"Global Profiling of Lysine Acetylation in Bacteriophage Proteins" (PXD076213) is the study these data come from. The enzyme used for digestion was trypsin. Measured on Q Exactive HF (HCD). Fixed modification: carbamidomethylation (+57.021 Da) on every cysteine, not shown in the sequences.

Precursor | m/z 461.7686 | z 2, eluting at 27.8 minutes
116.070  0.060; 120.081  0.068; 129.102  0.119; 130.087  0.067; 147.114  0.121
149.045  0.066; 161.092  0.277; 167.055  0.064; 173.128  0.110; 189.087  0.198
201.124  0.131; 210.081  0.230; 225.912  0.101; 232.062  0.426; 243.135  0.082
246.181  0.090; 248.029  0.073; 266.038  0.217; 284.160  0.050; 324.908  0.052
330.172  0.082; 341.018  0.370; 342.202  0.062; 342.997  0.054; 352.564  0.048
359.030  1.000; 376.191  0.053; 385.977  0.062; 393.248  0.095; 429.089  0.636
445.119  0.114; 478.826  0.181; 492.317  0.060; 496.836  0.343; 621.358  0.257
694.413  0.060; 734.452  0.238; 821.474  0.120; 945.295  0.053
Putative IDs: {"TSIEVFVK": "99%"}
Modifications: none | Chemical formula: C43H71N9O13 | Calculated monoisotopic mass: 921.5171 Da | Explained intensity: 24% | Cleavages seen: 7 of 7 | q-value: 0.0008 | Neutral mass: 921.523 Da
Peak annotations: 120.081 [Imm-F] | 129.102 [y1-H2O] | 130.087 [y1-NH3] | 147.114 [y1] | 161.092 [a2] | 189.087 [b2] | 246.181 [y2] | 284.160 [b3-H2O] | 342.202 [internal IEV] | 393.248 [y3] | 492.317 [y4] | 621.358 [y5] | 821.474 [y7]